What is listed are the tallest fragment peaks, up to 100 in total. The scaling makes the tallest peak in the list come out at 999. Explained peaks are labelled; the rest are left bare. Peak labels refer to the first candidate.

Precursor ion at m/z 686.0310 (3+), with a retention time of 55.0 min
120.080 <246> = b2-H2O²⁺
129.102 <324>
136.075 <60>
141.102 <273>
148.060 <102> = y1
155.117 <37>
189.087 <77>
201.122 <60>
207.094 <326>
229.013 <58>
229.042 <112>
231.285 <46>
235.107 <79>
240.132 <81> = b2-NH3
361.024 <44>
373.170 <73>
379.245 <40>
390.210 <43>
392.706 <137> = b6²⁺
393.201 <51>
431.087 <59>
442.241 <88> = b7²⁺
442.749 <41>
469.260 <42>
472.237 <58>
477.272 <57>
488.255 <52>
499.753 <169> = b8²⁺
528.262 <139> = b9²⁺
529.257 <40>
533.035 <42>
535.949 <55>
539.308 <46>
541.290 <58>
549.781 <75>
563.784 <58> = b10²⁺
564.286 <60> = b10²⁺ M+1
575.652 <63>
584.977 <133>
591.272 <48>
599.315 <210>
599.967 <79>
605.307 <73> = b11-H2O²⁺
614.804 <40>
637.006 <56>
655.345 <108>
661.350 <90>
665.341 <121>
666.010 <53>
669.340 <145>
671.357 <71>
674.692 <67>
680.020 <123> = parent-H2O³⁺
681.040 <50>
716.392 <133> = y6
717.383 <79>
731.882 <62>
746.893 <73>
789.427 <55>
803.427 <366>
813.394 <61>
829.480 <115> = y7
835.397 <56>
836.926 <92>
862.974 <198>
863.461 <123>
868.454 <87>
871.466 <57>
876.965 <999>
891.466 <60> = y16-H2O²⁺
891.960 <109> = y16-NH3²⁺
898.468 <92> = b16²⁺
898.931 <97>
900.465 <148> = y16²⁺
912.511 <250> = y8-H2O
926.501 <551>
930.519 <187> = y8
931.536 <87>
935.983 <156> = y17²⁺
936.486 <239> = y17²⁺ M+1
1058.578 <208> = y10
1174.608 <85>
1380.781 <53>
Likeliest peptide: (+57.02)-KAQQRDVDGATLARLDLE
Match probability: 65%
Other possibilities: K(+57.02)AQQRDVDGATLARLDLE - 20%
Too few site-determining ions to place the modification firmly.
Taxon: Homo sapiens
Measured neutral mass: 2055.071 Da

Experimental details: The material is from Homo sapiens. Sample details: material: frontal cortex; clinical group: Alzheimer's disease. The digestion used Lys-N. The mass spectrometer used was Orbitrap Eclipse, with HCD as the fragmentation method.